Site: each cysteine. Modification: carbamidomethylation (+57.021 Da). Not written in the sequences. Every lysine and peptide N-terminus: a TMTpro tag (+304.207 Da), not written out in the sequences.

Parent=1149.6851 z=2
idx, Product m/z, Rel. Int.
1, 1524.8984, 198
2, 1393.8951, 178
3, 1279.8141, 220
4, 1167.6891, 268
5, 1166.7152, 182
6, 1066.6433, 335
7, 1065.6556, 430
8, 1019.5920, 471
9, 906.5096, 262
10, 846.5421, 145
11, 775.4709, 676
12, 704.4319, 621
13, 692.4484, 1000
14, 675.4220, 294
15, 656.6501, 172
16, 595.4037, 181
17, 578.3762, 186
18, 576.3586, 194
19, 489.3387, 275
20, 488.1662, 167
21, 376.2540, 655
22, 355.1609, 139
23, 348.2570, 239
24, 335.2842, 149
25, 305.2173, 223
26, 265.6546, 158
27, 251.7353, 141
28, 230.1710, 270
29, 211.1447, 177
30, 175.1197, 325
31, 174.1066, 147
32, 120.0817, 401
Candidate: ALSQAMLLTPYLPPPLLR (prob. 99%)
Formula: C102[13C]7H181N23[15N]2O26S | Organism: Mus musculus | Precursor neutral mass: 2297.356 Da | Order not fixed by the main ion series: S3-Q4, P10-L12, P14-L17
Annotation: {"175.1197": "y1+", "595.4037": "y5+", "692.4484": "y6+", "1065.6556": "y9+", "1166.7152": "y10+", "376.2540": "b1+", "489.3387": "b2+", "704.4319": "b4+", "775.4709": "b5+", "906.5096": "b6+", "1019.5920": "b7+", "578.3762": "y5-NH3+", "675.4220": "y6-NH3+", "348.2570": "a1+", "211.1447": "int LP", "305.2173": "whole tag"}

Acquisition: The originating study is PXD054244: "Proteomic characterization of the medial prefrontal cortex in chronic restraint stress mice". The sample analysed here came from Mus musculus. Experimental condition: material: medial prefrontal cortex. Peptides were generated by digestion with trypsin. Acquisition was done on Orbitrap Fusion Lumos.